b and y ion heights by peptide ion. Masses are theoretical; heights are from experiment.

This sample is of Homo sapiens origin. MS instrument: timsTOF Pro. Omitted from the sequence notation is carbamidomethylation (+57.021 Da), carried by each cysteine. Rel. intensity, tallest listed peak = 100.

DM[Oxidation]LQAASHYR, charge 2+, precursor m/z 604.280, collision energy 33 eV
-----
263.070 = 100 "b2"
338.182 = 81 "y2"
376.154 = 64 "b3"
475.241 = 82 "y3"
504.212 = 60 "b4"
562.273 = 84 "y4"
575.249 = 49 "b5"
633.310 = 77 "y5"
704.347 = 86 "y6"
832.406 = 84 "y7"
870.377 = 12 "b8"
945.490 = 81 "y8"
-----

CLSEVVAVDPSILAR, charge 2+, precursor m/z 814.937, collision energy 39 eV
-----
246.156 = 33 "y2"
274.122 = 54 "b2"
359.240 = 26 "y3"
361.154 = 40 "b3"
490.197 = 80 "b4"
589.265 = 35 "b5"
656.409 = 82 "y6"
688.333 = 18 "b6"
759.371 = 28 "b7"
771.436 = 100 "y7"
858.439 = 15 "b8"
870.504 = 25 "y8"
941.541 = 39 "y9"
1040.610 = 5 "y10"
1139.678 = 25 "y11"
1268.721 = 19 "y12"
1355.753 = 12 "y13"
-----

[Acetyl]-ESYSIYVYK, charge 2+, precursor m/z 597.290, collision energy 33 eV
-----
259.092 = 48 "b2"
310.176 = 59 "y2"
409.245 = 100 "y3"
422.156 = 63 "b3"
509.188 = 34 "b4"
572.308 = 90 "y4"
622.272 = 54 "b5"
685.392 = 71 "y5"
772.424 = 81 "y6"
935.487 = 87 "y7"
1022.519 = 72 "y8"
-----

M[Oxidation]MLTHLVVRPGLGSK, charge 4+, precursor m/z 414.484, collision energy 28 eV
-----
234.145 = 31 "y2"
279.083 = 34 "b2"
291.166 = 69 "y3"
404.250 = 39 "y4"
407.251 = 77 "y8 2+"
456.785 = 18 "y9 2+"
461.272 = 51 "y5"
493.215 = 19 "b4"
558.325 = 29 "y6"
581.856 = 100 "y11 2+"
630.274 = 39 "b5"
632.380 = 40 "y12 2+"
714.426 = 9 "y7"
813.494 = 40 "y8"
912.562 = 58 "y9"
1025.647 = 67 "y10"
-----